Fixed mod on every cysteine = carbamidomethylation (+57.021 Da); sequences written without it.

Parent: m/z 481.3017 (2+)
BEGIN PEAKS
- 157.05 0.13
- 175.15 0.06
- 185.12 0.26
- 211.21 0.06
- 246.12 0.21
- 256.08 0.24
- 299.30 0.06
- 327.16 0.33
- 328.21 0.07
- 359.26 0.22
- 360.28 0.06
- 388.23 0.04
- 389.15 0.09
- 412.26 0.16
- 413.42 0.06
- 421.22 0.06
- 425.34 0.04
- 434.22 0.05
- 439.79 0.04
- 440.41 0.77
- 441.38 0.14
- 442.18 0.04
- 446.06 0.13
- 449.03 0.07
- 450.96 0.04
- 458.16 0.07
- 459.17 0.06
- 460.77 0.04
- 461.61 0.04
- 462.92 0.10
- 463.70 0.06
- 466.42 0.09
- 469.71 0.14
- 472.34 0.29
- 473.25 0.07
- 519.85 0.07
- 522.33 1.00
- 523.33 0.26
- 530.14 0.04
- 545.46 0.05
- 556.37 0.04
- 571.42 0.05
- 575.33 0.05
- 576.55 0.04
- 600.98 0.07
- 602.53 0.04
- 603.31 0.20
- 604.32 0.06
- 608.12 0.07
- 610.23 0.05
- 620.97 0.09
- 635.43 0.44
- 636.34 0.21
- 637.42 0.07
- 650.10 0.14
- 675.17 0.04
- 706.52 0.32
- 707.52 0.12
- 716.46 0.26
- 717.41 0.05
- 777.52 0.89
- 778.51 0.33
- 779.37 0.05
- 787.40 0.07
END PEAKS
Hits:
1) ALAALYLAR, confident
Modified residues: none | Elemental formula: C45H76N12O11 | Calculated mass: 960.5757 Da | Error: +13.7 ppm | Intensity explained: 75% | Observed mass: 960.589 Da | Residues the ladder does not order: none
Fragment assignments: 175.15 = y(1) | 246.12 = y(2) | 359.26 = y(3) | 522.33 = y(4) | 635.43 = y(5) | 706.52 = y(6) | 777.52 = y(7) | 446.06 = y(8)^2 | 185.12 = b(2) | 256.08 = b(3) | 327.16 = b(4) | 440.41 = b(5) | 603.31 = b(6) | 716.46 = b(7) | 787.40 = b(8) | 575.33 = a(6) | 157.05 = y(1)-H2O or a(2) | 472.34 = p-H2O^2 | 360.28 = y(3) iso1 | 441.38 = b(5) iso1 | 523.33 = y(4) iso1 | 604.32 = b(6) iso1 | 636.34 = y(5) iso1 | 707.52 = y(6) iso1 | 717.41 = b(7) iso1 | 778.51 = y(7) iso1

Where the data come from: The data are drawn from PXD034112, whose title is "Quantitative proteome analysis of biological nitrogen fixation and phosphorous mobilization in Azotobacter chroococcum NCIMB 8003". The protease used was trypsin. Instrument and fragmentation method: Orbitrap Fusion, CID. Fragment tolerance: 0.5 m/z.